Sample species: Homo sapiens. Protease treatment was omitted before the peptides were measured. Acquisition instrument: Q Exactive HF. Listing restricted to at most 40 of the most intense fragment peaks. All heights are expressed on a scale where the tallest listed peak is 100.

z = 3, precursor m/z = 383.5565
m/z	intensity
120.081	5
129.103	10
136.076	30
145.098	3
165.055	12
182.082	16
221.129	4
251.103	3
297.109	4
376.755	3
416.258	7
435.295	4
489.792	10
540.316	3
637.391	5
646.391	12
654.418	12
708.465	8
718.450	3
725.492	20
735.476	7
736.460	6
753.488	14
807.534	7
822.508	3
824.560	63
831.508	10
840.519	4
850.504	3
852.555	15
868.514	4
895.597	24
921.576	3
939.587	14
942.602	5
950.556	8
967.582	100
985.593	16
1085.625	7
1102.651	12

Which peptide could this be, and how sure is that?
VRNRKVVDY
Estimated confidence: firm, 99%

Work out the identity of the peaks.
136.076	immonium Y
182.082	y1
297.109	y2
637.391	b5-NH3
654.418	b5
725.492	a6
735.476	b6-H2O
736.460	b6-NH3
753.488	b6
824.560	a7
852.555	b7
939.587	a8
950.556	b8-NH3
967.582	b8